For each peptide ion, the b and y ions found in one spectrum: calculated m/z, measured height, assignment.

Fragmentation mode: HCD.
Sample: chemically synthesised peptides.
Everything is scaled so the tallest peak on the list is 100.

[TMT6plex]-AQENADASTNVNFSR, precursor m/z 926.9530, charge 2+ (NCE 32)
mz:995.490, intensity:100, label:y9+;
mz:858.415, intensity:91, label:b6+;
mz:301.207, intensity:36, label:b1+;
mz:558.308, intensity:36, label:b3+;
mz:429.266, intensity:27, label:b2+;
mz:1295.597, intensity:27, label:y12+;
mz:175.119, intensity:18, label:y1+;
mz:672.351, intensity:18, label:b4+;
mz:743.389, intensity:18, label:b5+;
mz:924.453, intensity:18, label:y8+;
mz:929.453, intensity:18, label:b7+;
mz:1110.517, intensity:18, label:y10+;
mz:1181.555, intensity:18, label:y11+;
mz:1231.575, intensity:18, label:b10+;
mz:1424.640, intensity:18, label:y13+;
mz:1552.699, intensity:18, label:y14+;
mz:523.262, intensity:9, label:y4+;
mz:1016.485, intensity:9, label:b8+;
mz:1330.644, intensity:9, label:b11+

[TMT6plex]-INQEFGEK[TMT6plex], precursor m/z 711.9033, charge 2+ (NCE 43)
mz:376.276, intensity:100, label:y1+;
mz:343.254, intensity:94, label:b1+;
mz:562.340, intensity:69, label:y3+;
mz:457.297, intensity:67, label:b2+;
mz:714.398, intensity:61, label:b4+;
mz:709.408, intensity:53, label:y4+;
mz:585.356, intensity:51, label:b3+;
mz:505.318, intensity:22, label:y2+;
mz:838.451, intensity:16, label:y5+;
mz:861.467, intensity:14, label:b5+;
mz:918.488, intensity:12, label:b6+;
mz:1080.552, intensity:10, label:y7+;
mz:966.509, intensity:7, label:y6+;
mz:1047.531, intensity:7, label:b7+

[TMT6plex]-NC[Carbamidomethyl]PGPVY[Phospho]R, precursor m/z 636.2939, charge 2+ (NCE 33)
mz:504.244, intensity:100, label:b2+;
mz:768.344, intensity:84, label:y6+;
mz:344.213, intensity:65, label:b1+;
mz:175.119, intensity:58, label:y1+;
mz:658.318, intensity:53, label:b4+;
mz:854.439, intensity:34, label:b6+;
mz:614.270, intensity:19, label:y4+;
mz:671.291, intensity:18, label:y5+;
mz:1097.469, intensity:15, label:b7+;
mz:928.375, intensity:14, label:y7+;
mz:418.149, intensity:12, label:y2+;
mz:601.297, intensity:6, label:b3+;
mz:464.691, intensity:3, label:y7++;
mz:755.371, intensity:3, label:b5+;
mz:384.676, intensity:2, label:y6++;
mz:517.217, intensity:1, label:y3+

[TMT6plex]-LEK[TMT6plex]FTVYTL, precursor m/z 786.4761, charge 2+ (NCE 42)
mz:539.339, intensity:100, label:b5++;
mz:588.873, intensity:38, label:b6++;
mz:488.815, intensity:36, label:b4++;
mz:472.297, intensity:29, label:b2+;
mz:343.254, intensity:22, label:b1+;
mz:670.405, intensity:14, label:b7++;
mz:233.150, intensity:13, label:y2+;
mz:1077.671, intensity:9, label:b5+;
mz:976.623, intensity:8, label:b4+;
mz:829.555, intensity:6, label:b3+;
mz:132.102, intensity:3, label:y1+;
mz:720.929, intensity:3, label:b8++;
mz:1176.739, intensity:3, label:b6+

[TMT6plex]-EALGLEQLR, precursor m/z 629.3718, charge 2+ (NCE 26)
mz:175.119, intensity:100, label:y1+;
mz:842.482, intensity:94, label:b6+;
mz:899.531, intensity:75, label:y8+;
mz:715.410, intensity:67, label:y6+;
mz:416.262, intensity:64, label:y3+;
mz:1083.625, intensity:60, label:b8+;
mz:970.541, intensity:58, label:b7+;
mz:359.213, intensity:56, label:b1+;
mz:713.440, intensity:53, label:b5+;
mz:543.334, intensity:51, label:b3+;
mz:430.250, intensity:43, label:b2+;
mz:600.355, intensity:38, label:b4+;
mz:828.494, intensity:38, label:y7+;
mz:288.203, intensity:12, label:y2+

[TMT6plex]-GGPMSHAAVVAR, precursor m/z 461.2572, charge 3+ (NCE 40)
mz:344.213, intensity:100, label:b2+;
mz:586.367, intensity:98, label:y6+;
mz:659.338, intensity:86, label:b5+;
mz:515.330, intensity:73, label:y5+;
mz:572.306, intensity:67, label:b4+;
mz:175.119, intensity:49, label:y1+;
mz:345.224, intensity:22, label:y3+;
mz:398.702, intensity:22, label:b6++;
mz:444.293, intensity:22, label:y4+;
mz:434.221, intensity:18, label:b7++;
mz:441.266, intensity:14, label:b3+;
mz:469.739, intensity:14, label:b8++;
mz:723.426, intensity:12, label:y7+;
mz:287.192, intensity:10, label:b1+;
mz:362.217, intensity:10, label:y7++;
mz:246.156, intensity:8, label:y2+;
mz:810.458, intensity:8, label:y8+

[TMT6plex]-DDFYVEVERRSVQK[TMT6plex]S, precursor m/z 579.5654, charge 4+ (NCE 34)
mz:607.292, intensity:100, label:b3+;
mz:363.895, intensity:85, label:y7+++;
mz:439.932, intensity:82, label:y9+++;
mz:460.224, intensity:64, label:b2+;
mz:770.356, intensity:64, label:b4+;
mz:619.346, intensity:49, label:y13+++;
mz:463.308, intensity:23, label:y2+;
mz:345.197, intensity:21, label:b1+;
mz:591.366, intensity:18, label:y3+;
mz:657.688, intensity:18, label:y14+++;
mz:998.467, intensity:15, label:b6+;
mz:869.424, intensity:13, label:b5+;
mz:545.338, intensity:10, label:y7++;
mz:570.323, intensity:10, label:y12+++;
mz:723.915, intensity:10, label:y10++;
mz:467.288, intensity:8, label:y6++;
mz:513.598, intensity:8, label:b10+++;
mz:542.609, intensity:8, label:b11+++;
mz:106.050, intensity:5, label:y1+;
mz:482.946, intensity:5, label:y10+++;
mz:515.969, intensity:5, label:y11+++;
mz:618.318, intensity:5, label:b13+++;
mz:659.394, intensity:5, label:y9++;
mz:690.435, intensity:5, label:y4+;
mz:777.467, intensity:5, label:y5+;
mz:1226.578, intensity:5, label:b8+;
mz:406.909, intensity:3, label:y8+++;
mz:609.859, intensity:3, label:y8++

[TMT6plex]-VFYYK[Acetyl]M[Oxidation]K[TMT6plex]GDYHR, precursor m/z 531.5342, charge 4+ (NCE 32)
mz:639.370, intensity:100, label:b3+;
mz:576.295, intensity:90, label:y7++;
mz:476.307, intensity:84, label:b2+;
mz:502.777, intensity:52, label:y6++;
mz:475.241, intensity:39, label:y3+;
mz:661.348, intensity:39, label:y8++;
mz:329.239, intensity:34, label:b1+;
mz:647.290, intensity:32, label:y5+;
mz:802.434, intensity:31, label:b4+;
mz:175.119, intensity:29, label:y1+;
mz:742.880, intensity:15, label:y9++;
mz:238.124, intensity:8, label:y3++;
mz:312.178, intensity:6, label:y2+;
mz:441.234, intensity:6, label:y8+++;
mz:590.268, intensity:6, label:y4+;
mz:972.539, intensity:5, label:b5+;
mz:486.773, intensity:3, label:b5++;
mz:495.589, intensity:3, label:y9+++

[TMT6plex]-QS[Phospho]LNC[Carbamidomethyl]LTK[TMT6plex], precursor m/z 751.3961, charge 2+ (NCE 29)
mz:358.229, intensity:100, label:b1+;
mz:376.276, intensity:85, label:y1+;
mz:977.565, intensity:65, label:y6+;
mz:477.323, intensity:57, label:y2+;
mz:864.481, intensity:56, label:y5+;
mz:750.438, intensity:38, label:y4+;
mz:590.407, intensity:33, label:y3+;
mz:525.227, intensity:27, label:b2+;
mz:1144.563, intensity:17, label:y7+;
mz:1025.469, intensity:9, label:b6+;
mz:638.311, intensity:6, label:b3+;
mz:912.385, intensity:6, label:b5+

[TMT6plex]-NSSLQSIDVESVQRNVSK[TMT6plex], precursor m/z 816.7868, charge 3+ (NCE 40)
mz:376.276, intensity:100, label:y1+;
mz:1074.563, intensity:79, label:b8+;
mz:687.899, intensity:75, label:y10++;
mz:518.277, intensity:63, label:b3+;
mz:631.361, intensity:60, label:b4+;
mz:463.308, intensity:55, label:y2+;
mz:759.420, intensity:54, label:b5+;
mz:344.213, intensity:51, label:b1+;
mz:573.843, intensity:43, label:y8++;
mz:846.452, intensity:42, label:b6+;
mz:676.419, intensity:41, label:y4+;
mz:431.245, intensity:31, label:b2+;
mz:562.376, intensity:22, label:y3+;
mz:845.470, intensity:22, label:y13++;
mz:959.536, intensity:16, label:b7+;
mz:1173.631, intensity:13, label:b9+;
mz:1053.074, intensity:12, label:y17++;
mz:1275.722, intensity:12, label:y9+;
mz:1302.674, intensity:12, label:b10+;
mz:909.500, intensity:11, label:y14++;
mz:943.992, intensity:11, label:b15++;
mz:638.365, intensity:9, label:y9++;
mz:1374.790, intensity:8, label:y10+;
mz:1489.817, intensity:8, label:y11+;
mz:1689.933, intensity:8, label:y13+

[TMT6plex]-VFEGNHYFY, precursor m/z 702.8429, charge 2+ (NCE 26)
mz:457.240, intensity:100, label:b6++;
mz:538.772, intensity:72, label:b7++;
mz:776.414, intensity:55, label:b5+;
mz:612.306, intensity:39, label:b8++;
mz:913.473, intensity:25, label:b6+;
mz:605.350, intensity:5, label:b3+;
mz:329.150, intensity:4, label:y2+;
mz:629.272, intensity:3, label:y4+;
mz:662.371, intensity:3, label:b4+;
mz:1076.536, intensity:3, label:b7+;
mz:329.239, intensity:2, label:b1+;
mz:492.213, intensity:2, label:y3+;
mz:476.307, intensity:1, label:b2+;
mz:800.336, intensity:1, label:y6+

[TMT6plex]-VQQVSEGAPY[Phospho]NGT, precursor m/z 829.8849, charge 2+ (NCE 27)
mz:1028.557, intensity:100, label:b8+;
mz:631.212, intensity:68, label:y5+;
mz:957.520, intensity:14, label:b7+;
mz:900.499, intensity:13, label:b6+;
mz:684.424, intensity:12, label:b4+;
mz:771.456, intensity:6, label:b5+;
mz:585.356, intensity:4, label:b3+;
mz:457.297, intensity:3, label:b2+;
mz:702.249, intensity:3, label:y6+;
mz:1368.640, intensity:3, label:b10+